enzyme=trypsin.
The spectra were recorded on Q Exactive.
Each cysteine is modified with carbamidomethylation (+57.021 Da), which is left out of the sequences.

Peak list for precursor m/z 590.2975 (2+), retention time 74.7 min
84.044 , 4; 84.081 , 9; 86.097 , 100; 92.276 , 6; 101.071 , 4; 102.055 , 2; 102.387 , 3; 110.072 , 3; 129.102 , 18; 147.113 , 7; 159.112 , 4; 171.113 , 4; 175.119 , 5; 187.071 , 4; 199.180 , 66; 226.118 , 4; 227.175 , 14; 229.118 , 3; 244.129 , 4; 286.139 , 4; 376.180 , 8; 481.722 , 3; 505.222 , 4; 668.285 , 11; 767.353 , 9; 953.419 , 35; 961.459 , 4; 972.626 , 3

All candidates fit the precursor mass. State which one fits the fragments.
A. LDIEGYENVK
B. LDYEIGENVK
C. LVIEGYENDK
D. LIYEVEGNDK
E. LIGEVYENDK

LIGEVYENDK, listed as E. b and y ions matched in the spectrum: 2 for A, 2 for B, 4 for C, 4 for D and 7 for E.

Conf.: 0.99
Ions assigned: imm L/I = 86.097, a2 = 199.180, y8 = 953.419, y1-H2O = 129.102, b2 = 227.175, y5 = 668.285, y6 = 767.353, imm K-NH3 = 84.081, y3 = 376.180, y1 = 147.113, GE internal = 187.071, GEV internal = 286.139, IG internal = 171.113, imm E-H2O = 84.044, y4 = 505.222, y2-H2O = 244.129, EV internal = 229.118, imm E = 102.055